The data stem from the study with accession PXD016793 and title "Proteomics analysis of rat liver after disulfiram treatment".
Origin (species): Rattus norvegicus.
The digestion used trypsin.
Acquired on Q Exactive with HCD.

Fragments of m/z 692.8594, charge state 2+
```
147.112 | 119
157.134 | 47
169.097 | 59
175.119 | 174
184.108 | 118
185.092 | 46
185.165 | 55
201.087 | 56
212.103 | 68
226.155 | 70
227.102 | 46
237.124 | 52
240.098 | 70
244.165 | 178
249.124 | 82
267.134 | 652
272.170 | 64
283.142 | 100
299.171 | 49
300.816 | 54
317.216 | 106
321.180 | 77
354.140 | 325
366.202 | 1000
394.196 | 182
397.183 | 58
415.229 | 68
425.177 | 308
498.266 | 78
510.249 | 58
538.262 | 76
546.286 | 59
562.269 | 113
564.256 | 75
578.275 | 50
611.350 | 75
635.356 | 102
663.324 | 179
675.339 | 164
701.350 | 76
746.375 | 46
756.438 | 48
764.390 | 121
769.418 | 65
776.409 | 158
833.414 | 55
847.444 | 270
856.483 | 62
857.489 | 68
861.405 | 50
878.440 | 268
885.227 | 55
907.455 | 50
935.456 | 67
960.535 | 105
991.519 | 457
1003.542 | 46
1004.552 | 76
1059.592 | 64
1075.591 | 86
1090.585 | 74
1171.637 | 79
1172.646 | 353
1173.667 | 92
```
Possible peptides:
* [-17.0265]-QQNALAIVNSGMR - 0.90
PTMs: cyclisation to pyroglutamate on the N-terminus | Calculated mass: 1383.6929 Da | Intensity explained: 23% | Species: Rattus norvegicus | Neutral mass: 1383.704 Da
Peak identities:
  175.119 y1
  564.256 y5
  663.324 y6
  776.409 y7
  847.444 y8
  960.535 y9
  240.098 b2
  354.140 b3
  425.177 b4
  538.262 b5
  212.103 a2
  397.183 a4
  299.171 internal NAL